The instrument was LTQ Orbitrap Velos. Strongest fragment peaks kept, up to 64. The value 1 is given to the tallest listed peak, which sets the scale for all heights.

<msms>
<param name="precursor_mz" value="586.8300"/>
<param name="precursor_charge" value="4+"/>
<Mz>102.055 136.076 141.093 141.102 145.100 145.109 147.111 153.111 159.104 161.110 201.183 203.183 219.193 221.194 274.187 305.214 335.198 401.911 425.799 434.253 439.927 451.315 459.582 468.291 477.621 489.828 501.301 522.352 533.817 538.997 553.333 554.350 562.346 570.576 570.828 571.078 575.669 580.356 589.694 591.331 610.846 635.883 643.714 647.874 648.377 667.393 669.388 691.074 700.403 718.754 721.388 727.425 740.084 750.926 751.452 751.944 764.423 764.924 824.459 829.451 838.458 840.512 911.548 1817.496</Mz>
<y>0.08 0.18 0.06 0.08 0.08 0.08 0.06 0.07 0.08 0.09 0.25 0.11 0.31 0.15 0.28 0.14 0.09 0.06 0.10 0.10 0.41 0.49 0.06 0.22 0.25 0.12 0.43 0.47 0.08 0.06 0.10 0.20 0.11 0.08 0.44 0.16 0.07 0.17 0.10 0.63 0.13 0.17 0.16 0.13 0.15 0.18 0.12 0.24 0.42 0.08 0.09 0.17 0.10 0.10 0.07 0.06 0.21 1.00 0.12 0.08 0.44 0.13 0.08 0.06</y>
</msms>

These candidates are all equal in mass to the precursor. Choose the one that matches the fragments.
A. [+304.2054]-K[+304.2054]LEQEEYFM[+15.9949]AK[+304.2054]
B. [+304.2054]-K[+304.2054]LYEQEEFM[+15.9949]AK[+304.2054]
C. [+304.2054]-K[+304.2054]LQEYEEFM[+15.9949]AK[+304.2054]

[+304.2054]-K[+304.2054]LQEYEEFM[+15.9949]AK[+304.2054], labeled C. Ion matches (b and y): 8 for A, 9 for B and 11 for C.

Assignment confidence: very high, 99%
Fragment matches:
m/z 764.924: b_7^2+
m/z 451.315: y_1
m/z 522.352: y_2
m/z 838.458: b_8^2+
m/z 570.828: parent-CH4SO^4+
m/z 700.403: b_6^2+
m/z 554.350: b_4^2+
m/z 136.076: Imm-Y
m/z 635.883: b_5^2+
m/z 571.078: parent-CH4SO^4+ isotope
m/z 305.214: whole tag
m/z 489.828: b_3^2+
m/z 669.388: y_3
m/z 425.799: b_2^2+
m/z 335.198: y_3^2+
m/z 829.451: b_8-H2O^2+
m/z 102.055: Imm-E